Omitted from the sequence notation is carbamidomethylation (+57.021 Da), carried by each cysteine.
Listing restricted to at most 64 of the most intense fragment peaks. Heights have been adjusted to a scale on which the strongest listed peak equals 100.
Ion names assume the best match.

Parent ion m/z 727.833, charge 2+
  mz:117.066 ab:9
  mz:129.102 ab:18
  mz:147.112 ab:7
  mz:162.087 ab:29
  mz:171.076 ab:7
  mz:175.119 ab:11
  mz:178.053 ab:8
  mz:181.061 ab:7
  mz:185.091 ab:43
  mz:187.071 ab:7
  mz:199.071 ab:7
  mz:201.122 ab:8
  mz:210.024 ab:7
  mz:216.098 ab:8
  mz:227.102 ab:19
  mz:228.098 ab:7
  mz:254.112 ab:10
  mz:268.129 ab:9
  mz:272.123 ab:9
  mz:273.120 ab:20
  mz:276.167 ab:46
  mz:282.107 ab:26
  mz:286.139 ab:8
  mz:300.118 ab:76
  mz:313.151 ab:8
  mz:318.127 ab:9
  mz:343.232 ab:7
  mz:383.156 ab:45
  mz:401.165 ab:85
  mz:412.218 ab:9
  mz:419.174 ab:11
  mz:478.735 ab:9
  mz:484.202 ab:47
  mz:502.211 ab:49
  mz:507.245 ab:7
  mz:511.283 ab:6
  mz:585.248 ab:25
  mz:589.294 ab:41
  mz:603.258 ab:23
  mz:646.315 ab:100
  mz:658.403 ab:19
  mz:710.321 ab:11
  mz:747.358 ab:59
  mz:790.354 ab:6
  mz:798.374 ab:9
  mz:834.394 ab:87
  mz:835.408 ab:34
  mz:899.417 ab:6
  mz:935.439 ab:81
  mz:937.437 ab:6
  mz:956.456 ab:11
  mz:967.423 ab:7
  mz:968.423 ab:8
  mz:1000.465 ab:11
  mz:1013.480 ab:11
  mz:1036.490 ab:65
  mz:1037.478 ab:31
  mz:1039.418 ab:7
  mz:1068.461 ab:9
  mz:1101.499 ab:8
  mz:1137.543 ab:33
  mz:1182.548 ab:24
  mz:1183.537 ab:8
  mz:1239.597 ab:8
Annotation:
y1 175.12
y2 276.17
y5 589.29
y6 646.32
y7 747.36
y8 834.39
y9 935.44
y10 1036.49
y11 1137.54
b3 318.13
b4 419.17
b2-H2O 199.07
b3-H2O 300.12
b4-H2O 401.17
b5-H2O 502.21
b6-H2O 603.26
int. PS 185.09
Match: (fo)-STTTTTSTGPSETR (very likely, 85%)
Chemical formula: C56H95N17O28; Matched intensity: 57%; Cleavages seen: 9 of 13; Protein match: Dihydrolipoyllysine-residue succinyltransferase component of 2-oxoglutarate dehydrogenase complex, mitochondrial (odhB, Q869Y7); Taxon: Dictyostelium discoideum; Neutral mass: 1453.651 Da; Order taken from the database: S1-T3, P10-E12

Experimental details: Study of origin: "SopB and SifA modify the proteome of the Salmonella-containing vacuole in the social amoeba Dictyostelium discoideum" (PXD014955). Species listed for the study: Dictyostelium discoideum and Salmonella enterica subsp. enterica serovar Typhimurium str. 14028S. Sample conditions: fraction: gel slice 6. Proteolytic enzyme: trypsin. The fragmentation method was HCD, and the measurements were made on Q Exactive.